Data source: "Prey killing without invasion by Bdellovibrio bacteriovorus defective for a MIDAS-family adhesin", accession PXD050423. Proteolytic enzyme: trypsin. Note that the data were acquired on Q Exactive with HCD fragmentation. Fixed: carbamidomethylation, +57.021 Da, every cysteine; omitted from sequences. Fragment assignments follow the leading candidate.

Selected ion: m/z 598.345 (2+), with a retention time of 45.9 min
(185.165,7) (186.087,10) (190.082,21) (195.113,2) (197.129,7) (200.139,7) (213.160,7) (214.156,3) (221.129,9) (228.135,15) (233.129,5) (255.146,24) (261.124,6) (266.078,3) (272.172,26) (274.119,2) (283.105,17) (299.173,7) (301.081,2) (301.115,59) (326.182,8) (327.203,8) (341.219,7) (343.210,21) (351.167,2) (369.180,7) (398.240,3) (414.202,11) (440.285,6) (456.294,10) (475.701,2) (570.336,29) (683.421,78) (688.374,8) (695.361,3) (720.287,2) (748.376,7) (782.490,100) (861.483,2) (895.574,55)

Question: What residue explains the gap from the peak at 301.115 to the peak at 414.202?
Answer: The two peaks differ by 113.087; this matches leucine or isoleucine (L/I), residue mass 113.084.

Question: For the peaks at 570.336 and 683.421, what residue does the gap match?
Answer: The residue matching the gap of 113.085 is leucine or isoleucine (L/I), residue mass 113.084.

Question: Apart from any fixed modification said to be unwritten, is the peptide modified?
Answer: No, there is none to report.

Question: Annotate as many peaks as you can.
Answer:
272.172: y(2)
343.210: y(3)
456.294: y(4)
570.336: y(5)
683.421: y(6)
782.490: y(7)
895.574: y(8)
301.115: b(3)
414.202: b(4)
255.146: y(2)-17
326.182: y(3)-17
283.105: b(3)-18
185.165: internal IV-28
186.087: internal GQ
200.139: internal LN-28
213.160: internal IV
228.135: internal LN
299.173: internal GQI
327.203: internal VLN
341.219: internal QIV
398.240: internal GQIV
440.285: internal IVLN

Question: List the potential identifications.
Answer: DGQIVLNIAPR
Certainty: 0.99